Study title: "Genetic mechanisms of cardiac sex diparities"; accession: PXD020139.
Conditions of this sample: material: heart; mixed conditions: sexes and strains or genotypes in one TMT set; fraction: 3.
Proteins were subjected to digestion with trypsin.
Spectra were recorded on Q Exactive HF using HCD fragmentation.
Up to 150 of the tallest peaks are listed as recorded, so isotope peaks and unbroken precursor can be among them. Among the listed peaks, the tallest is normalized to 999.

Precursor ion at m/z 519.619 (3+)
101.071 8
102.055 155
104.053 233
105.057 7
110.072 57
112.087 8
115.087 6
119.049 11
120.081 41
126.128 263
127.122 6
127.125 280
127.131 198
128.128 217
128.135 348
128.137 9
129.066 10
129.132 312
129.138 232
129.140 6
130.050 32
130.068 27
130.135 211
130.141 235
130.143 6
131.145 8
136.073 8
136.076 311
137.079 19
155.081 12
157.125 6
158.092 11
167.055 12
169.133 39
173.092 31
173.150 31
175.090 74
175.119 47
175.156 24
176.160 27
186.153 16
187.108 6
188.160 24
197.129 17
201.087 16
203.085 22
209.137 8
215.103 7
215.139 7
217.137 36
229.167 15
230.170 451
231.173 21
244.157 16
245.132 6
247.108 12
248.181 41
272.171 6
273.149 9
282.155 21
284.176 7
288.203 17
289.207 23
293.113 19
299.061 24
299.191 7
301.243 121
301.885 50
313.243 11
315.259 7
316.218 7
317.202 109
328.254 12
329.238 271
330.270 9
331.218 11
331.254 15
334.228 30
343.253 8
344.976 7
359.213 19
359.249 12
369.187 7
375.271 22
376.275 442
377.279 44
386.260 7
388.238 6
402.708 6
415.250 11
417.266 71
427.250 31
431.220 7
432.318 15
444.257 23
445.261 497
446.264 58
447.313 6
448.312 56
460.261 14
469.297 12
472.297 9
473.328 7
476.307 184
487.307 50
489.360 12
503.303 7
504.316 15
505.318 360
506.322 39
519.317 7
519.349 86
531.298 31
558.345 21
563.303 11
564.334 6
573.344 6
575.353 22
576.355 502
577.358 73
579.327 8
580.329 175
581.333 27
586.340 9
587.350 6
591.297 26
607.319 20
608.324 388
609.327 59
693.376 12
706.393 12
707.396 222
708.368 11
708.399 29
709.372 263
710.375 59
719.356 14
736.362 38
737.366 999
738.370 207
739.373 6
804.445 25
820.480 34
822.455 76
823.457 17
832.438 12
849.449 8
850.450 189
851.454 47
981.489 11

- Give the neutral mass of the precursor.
  The value is 1555.835 Da, the product of (m/z − 1.00728) and 3.

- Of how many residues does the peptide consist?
  Its length is 9 residues.

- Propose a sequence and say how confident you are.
  [TMT6plex]-SQYEIMAEK[TMT6plex]
Probability correct: 99%
Other contenders: none

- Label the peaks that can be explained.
  imm. Q = 101.071; imm. E = 102.055; imm. M = 104.053; imm. M isotope = 105.057; reporter = 126.128; reporter = 127.122; reporter = 127.125; reporter = 127.131; reporter = 128.128; reporter = 128.135; reporter = 128.137; reporter = 129.132; reporter = 129.138; reporter = 129.140; reporter = 130.135; reporter = 130.141; reporter = 130.143; reporter = 131.145; imm. Y = 136.076; imm. Y isotope = 137.079; int. AE-CO = 173.092; int. MA-CO = 175.090; int. AE = 201.087; int. MA = 203.085; int. IM-CO = 217.137; cleaved tag = 230.170; cleaved tag isotope = 231.173; y2-H2O 2+ = 244.157; int. IM = 245.132; a1 = 289.207; int. YE = 293.113; b1 = 317.202; y1-NH3 = 359.249; y1 = 376.275; y1 isotope = 377.279; a2 = 417.266; b2-H2O = 427.250; b2 = 445.261; b2 isotope = 446.264; y2-H2O = 487.307; y2 = 505.318; y2 isotope = 506.322; y3-H2O = 558.345; y3 = 576.355; y3 isotope = 577.358; a3 = 580.329; a3 isotope = 581.333; b3-NH3 = 591.297; b3 = 608.324; b3 isotope = 609.327; y4 = 707.396; y4 isotope = 708.399; a4 = 709.372; a4 isotope = 710.375; b4-H2O = 719.356; b4 = 737.366; b4 isotope = 738.370; b4 2nd isotope = 739.373; y5 = 820.480; a5 = 822.455; a5 isotope = 823.457; b5-H2O = 832.438; b5 = 850.450; b5 isotope = 851.454; b6 = 981.489

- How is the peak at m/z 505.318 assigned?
  m/z 505.318: y2, the last 2 residues (EK), charge 1+.

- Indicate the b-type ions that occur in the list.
  b1, b2, b3, b4, b5 and b6.